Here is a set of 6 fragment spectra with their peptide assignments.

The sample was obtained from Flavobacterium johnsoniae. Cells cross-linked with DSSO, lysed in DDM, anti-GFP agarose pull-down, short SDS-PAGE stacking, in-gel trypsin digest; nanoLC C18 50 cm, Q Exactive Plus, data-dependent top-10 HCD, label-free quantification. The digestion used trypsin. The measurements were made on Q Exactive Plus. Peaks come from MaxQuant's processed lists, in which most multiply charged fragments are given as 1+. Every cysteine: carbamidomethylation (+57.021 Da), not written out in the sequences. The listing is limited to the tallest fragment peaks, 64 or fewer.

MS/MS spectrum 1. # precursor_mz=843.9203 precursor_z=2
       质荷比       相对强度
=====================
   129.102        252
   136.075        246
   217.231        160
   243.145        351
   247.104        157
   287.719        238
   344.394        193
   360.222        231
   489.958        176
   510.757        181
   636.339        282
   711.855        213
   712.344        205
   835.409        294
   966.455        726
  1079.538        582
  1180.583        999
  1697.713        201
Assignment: YTNKTLGTGDFENVK, probability 0.90
Calculated mass: 1685.8261 Da
Explained intensity: 76%
Species: Flavobacterium johnsoniae
Neutral mass: 1685.826 Da
Matched peaks:
129.102 → y1-H2O
136.075 → imm(Y)
243.145 → internal NK
247.104 → b2-H2O
360.222 → y3
636.339 → y5
711.855 → y13²⁺
835.409 → p-NH3²⁺
966.455 → y9
1079.538 → y10
1180.583 → y11

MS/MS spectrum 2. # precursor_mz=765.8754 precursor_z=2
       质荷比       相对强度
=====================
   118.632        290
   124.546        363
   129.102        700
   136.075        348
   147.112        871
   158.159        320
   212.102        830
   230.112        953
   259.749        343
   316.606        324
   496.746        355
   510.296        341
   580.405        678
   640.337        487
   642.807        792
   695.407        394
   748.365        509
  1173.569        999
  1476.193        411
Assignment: AGTQTDFDGKYSIK, probability 0.90
Calculated mass: 1529.7362 Da
Explained intensity: 60%
Species: Flavobacterium johnsoniae
Neutral mass: 1529.736 Da
Matched peaks:
129.102 → y1-H2O
136.075 → imm(Y)
147.112 → y1
212.102 → b3-H2O
230.112 → b3
510.296 → y4
642.807 → y11-NH3²⁺
695.407 → y6
1173.569 → y10

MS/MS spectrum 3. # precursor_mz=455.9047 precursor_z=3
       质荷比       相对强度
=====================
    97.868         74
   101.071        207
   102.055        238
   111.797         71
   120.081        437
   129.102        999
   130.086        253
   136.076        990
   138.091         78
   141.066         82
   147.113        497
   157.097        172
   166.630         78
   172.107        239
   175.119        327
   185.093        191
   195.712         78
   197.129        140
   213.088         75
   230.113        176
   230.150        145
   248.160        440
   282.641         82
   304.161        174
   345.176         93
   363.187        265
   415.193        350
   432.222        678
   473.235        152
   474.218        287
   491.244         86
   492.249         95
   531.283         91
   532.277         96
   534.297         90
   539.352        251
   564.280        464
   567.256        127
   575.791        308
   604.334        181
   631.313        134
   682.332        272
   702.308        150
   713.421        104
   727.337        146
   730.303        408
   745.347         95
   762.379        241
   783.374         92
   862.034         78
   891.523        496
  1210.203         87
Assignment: KLEYNNLQDTK, probability 0.99
Calculated mass: 1364.6936 Da
Explained intensity: 44%
Species: Flavobacterium johnsoniae
Neutral mass: 1364.692 Da
Matched peaks:
101.071 → imm(Q)
102.055 → imm(E)
129.102 → y1-H2O
130.086 → y1-NH3
136.076 → imm(Y)
147.113 → y1
230.150 → y2-H2O
248.160 → y2
345.176 → y3-H2O
363.187 → y3
473.235 → y4-H2O
474.218 → y4-NH3
491.244 → y4
534.297 → b4
604.334 → y5
631.313 → b5-NH3
745.347 → b6-NH3
762.379 → b6

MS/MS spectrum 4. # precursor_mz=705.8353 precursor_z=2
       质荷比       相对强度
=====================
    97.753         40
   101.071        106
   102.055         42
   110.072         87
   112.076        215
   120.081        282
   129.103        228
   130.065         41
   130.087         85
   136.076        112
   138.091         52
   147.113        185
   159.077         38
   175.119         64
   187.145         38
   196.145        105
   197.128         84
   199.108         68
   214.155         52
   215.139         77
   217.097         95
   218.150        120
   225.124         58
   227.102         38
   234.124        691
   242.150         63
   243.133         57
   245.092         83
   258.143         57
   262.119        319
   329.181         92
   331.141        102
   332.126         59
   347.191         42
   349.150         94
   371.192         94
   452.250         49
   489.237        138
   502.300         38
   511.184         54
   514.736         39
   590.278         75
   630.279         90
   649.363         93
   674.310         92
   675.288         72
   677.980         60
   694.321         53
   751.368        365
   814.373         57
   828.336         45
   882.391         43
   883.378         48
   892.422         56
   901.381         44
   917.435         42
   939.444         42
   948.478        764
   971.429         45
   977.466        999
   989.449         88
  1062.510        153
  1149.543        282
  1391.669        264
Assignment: NFSNPSDFNLQK, probability 0.99
Calculated mass: 1409.6575 Da
Explained intensity: 45%
Species: Flavobacterium johnsoniae
Neutral mass: 1409.656 Da
Matched peaks:
101.071 → imm(Q)
120.081 → imm(F)
129.103 → y1-H2O
130.087 → y1-NH3
147.113 → y1
234.124 → a2
245.092 → b2-NH3
258.143 → y2-NH3
262.119 → b2
331.141 → b3-H2O
332.126 → b3-NH3
349.150 → b3
502.300 → y4
649.363 → y5
674.310 → internal PSDFNL
948.478 → y8
1062.510 → y9
1149.543 → y10

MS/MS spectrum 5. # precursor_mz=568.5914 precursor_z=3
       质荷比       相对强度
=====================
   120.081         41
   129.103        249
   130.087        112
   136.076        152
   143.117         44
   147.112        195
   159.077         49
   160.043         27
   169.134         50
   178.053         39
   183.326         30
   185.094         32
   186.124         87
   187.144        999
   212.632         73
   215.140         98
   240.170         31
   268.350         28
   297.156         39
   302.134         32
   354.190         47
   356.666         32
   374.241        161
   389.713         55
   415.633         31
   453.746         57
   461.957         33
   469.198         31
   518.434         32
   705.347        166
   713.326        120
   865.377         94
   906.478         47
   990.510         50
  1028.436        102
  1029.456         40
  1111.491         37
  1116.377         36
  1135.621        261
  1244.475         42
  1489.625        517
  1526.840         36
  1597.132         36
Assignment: TLGKEM(ox)YCTDDAGVK, probability 0.90
Calculated mass: 1702.7542 Da
Explained intensity: 66%
Neutral mass: 1702.752 Da
Matched peaks:
129.103 → y1-H2O
130.087 → y1-NH3
136.076 → imm(Y)
147.112 → y1
186.124 → internal GK
187.144 → a2
215.140 → b2
374.241 → y4
705.347 → y7
865.377 → y8
1028.436 → y9
1489.625 → y13

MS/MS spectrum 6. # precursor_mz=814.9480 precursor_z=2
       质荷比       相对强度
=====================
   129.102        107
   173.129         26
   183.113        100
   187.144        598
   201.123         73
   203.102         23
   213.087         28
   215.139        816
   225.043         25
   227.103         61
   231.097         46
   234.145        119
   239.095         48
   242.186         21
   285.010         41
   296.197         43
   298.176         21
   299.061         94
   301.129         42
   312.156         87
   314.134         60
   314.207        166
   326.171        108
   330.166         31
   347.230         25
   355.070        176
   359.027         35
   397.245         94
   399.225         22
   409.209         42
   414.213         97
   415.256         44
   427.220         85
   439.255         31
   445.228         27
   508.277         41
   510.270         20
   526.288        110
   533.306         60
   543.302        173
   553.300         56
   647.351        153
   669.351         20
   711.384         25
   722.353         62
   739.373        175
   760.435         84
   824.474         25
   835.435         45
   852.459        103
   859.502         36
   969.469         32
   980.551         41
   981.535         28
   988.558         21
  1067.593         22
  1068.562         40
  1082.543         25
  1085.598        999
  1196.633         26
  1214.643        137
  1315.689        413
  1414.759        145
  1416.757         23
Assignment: TLVTEPEVINWIKS, probability 0.99
Calculated mass: 1627.8821 Da
Explained intensity: 82%
Species: Flavobacterium johnsoniae
Neutral mass: 1627.881 Da
Matched peaks:
173.129 → internal VT-CO
183.113 → internal VT-H2O
187.144 → a2
201.123 → internal VT
203.102 → internal TE-CO
213.087 → internal TE-H2O
215.139 → b2
227.103 → internal EP
231.097 → internal TE
234.145 → y2
242.186 → internal IK
296.197 → b3-H2O
301.129 → internal NW
312.156 → internal VTE-H2O
314.207 → b3
326.171 → internal PEV
330.166 → internal VTE
347.230 → y3
397.245 → b4-H2O
414.213 → internal INW
415.256 → b4
427.220 → internal VTEP
439.255 → internal PEVI
526.288 → b5-H2O
533.306 → y4
543.302 → y9²⁺
553.300 → internal PEVIN
647.351 → y5
739.373 → internal PEVINW
760.435 → y6
859.502 → y7
1067.593 → y9-H2O
1068.562 → y9-NH3
1085.598 → y9
1196.633 → y10-H2O
1214.643 → y10
1315.689 → y11
1414.759 → y12